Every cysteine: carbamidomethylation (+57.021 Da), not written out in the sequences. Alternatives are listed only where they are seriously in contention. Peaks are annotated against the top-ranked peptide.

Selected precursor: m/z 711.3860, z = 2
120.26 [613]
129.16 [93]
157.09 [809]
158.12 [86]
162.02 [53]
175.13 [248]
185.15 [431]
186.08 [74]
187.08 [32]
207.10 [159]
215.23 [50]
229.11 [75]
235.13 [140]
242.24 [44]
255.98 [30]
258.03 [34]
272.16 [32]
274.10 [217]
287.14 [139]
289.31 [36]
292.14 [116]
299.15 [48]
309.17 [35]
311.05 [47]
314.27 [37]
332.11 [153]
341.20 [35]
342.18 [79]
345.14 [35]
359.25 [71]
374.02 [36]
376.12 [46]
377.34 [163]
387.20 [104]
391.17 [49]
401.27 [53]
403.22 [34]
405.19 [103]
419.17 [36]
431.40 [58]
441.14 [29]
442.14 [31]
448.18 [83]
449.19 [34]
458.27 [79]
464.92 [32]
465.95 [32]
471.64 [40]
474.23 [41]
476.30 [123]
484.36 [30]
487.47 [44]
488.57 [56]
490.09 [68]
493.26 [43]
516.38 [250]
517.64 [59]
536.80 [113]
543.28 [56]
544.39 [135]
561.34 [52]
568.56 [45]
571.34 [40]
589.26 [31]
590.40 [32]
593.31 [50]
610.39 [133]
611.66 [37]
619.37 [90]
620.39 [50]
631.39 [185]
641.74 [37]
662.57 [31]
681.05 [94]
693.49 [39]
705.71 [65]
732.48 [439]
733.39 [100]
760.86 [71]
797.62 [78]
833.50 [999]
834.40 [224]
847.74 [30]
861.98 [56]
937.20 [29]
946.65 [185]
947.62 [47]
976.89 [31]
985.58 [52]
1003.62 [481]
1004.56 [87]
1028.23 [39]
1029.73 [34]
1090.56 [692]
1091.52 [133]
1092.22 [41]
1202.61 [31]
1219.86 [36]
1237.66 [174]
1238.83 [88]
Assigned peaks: y7 = 833.50, a2 = 157.09, y10 = 1090.56, immonium F = 120.26, y9 = 1003.62, y6 = 732.48, b2 = 185.15, y4 = 516.38, y1 = 175.13, y7 isotope = 834.40, y2 = 274.10, y5 = 631.39, y8 = 946.65, y11 = 1237.66, b3 = 332.11, y10 isotope = 1091.52, y11-18(2+) = 610.39, b5 = 476.30, y10-18(2+) = 536.80, y3 = 387.20, y6 isotope = 733.39, y11(2+) = 619.37, y11 isotope = 1238.83, y9 isotope = 1004.56, b5-18 = 458.27, b4-18 = 401.27, y9-18 = 985.58, a6 = 561.34, y8 isotope = 947.62, b6-18 = 571.34, b3-18 = 314.27
Possible peptides:
1. AIFSGLTTDELVR [99%]
Modifications: none
Chemical formula: C63H104N16O21
Monoisotopic mass: 1420.7562 Da
Precursor mass error: +0.9 ppm
Bond coverage: 11 of 12
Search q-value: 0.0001
Taxon: Methylorubrum extorquens
Neutral mass: 1420.757 Da
Order not fixed by the main ion series: A1-I2

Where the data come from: The material is from Methylorubrum extorquens PA1. Sample details: strain: PA1; material: bacterial cells. The peptides come from proteins digested with trypsin. Note that the data were acquired on Orbitrap Fusion with HCD fragmentation. Fragments were measured at unit resolution, so match them within 0.5 m/z.